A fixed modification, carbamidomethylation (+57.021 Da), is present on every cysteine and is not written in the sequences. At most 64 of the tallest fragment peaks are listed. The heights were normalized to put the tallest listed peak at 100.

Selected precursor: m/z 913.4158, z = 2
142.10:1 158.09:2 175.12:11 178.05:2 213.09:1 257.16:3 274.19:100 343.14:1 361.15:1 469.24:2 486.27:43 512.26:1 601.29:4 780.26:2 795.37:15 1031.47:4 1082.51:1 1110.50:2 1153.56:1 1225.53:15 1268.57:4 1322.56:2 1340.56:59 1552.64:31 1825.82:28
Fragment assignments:
mz,ion
175.12,y1
274.19,y2
486.27,y4
601.29,y5
1031.47,y9
361.15,b3
795.37,b7
1110.50,b10
1225.53,b11
1340.56,b12
1552.64,b14
158.09,y1-NH3
257.16,y2-NH3
469.24,y4-NH3
343.14,b3-H2O
1322.56,b12-H2O
1082.51,a10
1825.82,precursor
213.09,internal-DP
Leading candidate: VTCVVVDVSEDDPDVR with a sodium ion in place of a proton (+21.982 Da); the site is not settled
P(correct): 40%
Neutral mass: 1824.817 Da

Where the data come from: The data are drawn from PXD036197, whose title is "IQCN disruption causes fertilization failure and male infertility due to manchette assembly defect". The sample analysed here came from Mus musculus. Sample details: strain: C57BL/6J; material: testis; time: 8 weeks of age; extract: calmodulin immunoprecipitation eluate. The peptides come from proteins digested with trypsin. For these measurements the instrument was Q Exactive HF. Charge deconvolution was applied to those fragments whose charge was readable.